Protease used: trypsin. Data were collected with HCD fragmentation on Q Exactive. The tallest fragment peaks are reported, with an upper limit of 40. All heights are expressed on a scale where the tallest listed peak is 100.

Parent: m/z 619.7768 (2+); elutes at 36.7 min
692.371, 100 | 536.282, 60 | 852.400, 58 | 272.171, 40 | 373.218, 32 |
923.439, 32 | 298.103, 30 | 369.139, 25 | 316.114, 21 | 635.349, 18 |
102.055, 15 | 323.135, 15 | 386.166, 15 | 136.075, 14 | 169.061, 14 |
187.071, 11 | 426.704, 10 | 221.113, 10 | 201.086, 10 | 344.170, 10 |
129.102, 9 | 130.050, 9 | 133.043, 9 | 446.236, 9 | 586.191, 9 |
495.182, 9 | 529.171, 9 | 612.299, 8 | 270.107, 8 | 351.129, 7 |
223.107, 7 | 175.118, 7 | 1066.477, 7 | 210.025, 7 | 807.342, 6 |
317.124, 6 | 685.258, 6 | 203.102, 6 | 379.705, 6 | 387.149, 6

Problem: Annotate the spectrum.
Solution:
* 175.118 = y(1) +R
* 272.171 = y(2) +P
* 373.218 = y(3) +T
* 536.282 = y(4) +Y
* 635.349 = y(5) +V
* 692.371 = y(6) +G
* 852.400 = y(7) +C[Carbamidomethyl]
* 426.704 = y(7)++
* 923.439 = y(8) +A
* 187.071 = b(2) +EG
* 316.114 = b(3) +E
* 387.149 = b(4) +A
* 169.061 = b(2)-H2O
* 298.103 = b(3)-H2O
* 369.139 = b(4)-H2O
* 529.171 = b(5)-H2O
* 586.191 = b(6)-H2O
* 685.258 = b(7)-H2O
* 102.055 = a(1)
* 201.086 = internal-EA
* 317.124 = internal-C[Carbamidomethyl]GV
* 133.043 = C(cam) immonium
* 136.075 = Y immonium

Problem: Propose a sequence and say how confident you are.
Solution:
  EGEAC[Carbamidomethyl]GVYTPR, 99%

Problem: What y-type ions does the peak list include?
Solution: y1, y2, y3, y4, y5, y6, y7 and y8.